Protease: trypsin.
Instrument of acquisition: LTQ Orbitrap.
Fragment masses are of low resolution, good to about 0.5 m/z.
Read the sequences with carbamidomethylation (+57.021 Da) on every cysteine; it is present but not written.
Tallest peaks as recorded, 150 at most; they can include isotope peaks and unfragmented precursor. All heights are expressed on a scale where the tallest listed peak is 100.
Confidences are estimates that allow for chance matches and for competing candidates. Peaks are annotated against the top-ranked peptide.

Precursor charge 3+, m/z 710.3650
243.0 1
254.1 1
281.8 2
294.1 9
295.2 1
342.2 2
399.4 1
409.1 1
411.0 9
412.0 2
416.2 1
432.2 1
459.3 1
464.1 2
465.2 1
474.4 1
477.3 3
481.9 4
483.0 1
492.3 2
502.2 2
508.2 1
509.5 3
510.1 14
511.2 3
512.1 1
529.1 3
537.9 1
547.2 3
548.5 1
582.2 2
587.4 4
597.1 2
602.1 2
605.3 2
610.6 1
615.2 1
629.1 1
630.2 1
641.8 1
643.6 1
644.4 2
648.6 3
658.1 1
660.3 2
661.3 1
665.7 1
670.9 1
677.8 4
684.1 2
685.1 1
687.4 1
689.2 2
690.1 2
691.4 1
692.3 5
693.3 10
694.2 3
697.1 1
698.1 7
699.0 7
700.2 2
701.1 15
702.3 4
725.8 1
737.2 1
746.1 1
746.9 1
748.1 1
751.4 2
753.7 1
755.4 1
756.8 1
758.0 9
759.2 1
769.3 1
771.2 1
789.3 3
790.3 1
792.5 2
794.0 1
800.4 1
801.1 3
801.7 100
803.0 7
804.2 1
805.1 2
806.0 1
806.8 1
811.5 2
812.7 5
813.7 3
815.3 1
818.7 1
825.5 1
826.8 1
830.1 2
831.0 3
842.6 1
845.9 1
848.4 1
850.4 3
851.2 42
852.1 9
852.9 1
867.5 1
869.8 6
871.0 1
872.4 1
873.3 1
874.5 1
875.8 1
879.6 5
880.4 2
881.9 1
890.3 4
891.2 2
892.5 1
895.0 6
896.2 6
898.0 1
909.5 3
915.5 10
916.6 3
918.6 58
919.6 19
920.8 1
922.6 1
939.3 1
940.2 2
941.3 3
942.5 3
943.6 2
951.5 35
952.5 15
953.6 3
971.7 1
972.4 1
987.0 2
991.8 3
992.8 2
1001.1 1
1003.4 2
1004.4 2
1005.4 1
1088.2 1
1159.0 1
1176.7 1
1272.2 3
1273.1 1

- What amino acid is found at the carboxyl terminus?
  Lysine, written K.

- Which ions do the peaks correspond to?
  693.3: y12(2+)
758.0: y13(2+)
801.7: y14(2+)
851.2: y15(2+)
915.5: y16(2+)
510.1: b5-H2O
918.6: b17-H2O(2+)
511.2: b5-H2O M+1

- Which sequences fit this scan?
  EGLEVSEVIVQEGVHTFEK, 98%